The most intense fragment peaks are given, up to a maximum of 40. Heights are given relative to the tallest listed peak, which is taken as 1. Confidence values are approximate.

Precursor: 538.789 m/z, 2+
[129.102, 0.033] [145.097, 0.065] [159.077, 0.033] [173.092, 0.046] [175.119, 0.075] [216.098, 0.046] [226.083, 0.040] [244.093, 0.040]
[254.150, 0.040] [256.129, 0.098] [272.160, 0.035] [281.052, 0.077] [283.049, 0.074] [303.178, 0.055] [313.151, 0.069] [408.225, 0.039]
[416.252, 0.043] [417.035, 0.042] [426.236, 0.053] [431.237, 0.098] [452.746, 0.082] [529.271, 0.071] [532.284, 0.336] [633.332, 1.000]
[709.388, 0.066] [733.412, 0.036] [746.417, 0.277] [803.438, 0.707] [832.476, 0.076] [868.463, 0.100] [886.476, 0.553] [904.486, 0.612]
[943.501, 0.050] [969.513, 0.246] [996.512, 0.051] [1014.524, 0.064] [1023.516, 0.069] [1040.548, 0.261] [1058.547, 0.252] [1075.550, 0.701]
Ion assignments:
145.097 → a2
159.077 → TG internal
173.092 → b2
175.119 → y1
254.150 → TGL-18 internal
256.129 → b3-18
272.160 → TGL internal
303.178 → y2
313.151 → b4-18
426.236 → b5-18
431.237 → y3
452.746 → y8^2
532.284 → y4
633.332 → y5
746.417 → y6
803.438 → y7
886.476 → y8-18
904.486 → y8
Sequences that fit:
#1 ATTGLTTQQR: 99%
Theoretical neutral mass: 1075.5622 Da
Intensity explained: 63%
Bond coverage: 8 of 9
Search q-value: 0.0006
Neutral mass: 1075.563 Da

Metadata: The specimen is from Homo sapiens. Experimental condition: material: primary tumor tissue (colon); clinical group: colorectal adenocarcinoma; extract: HLA class I peptides (W6/32 immunoprecipitation). Protease digestion: not performed. The instrument was Orbitrap Ascend.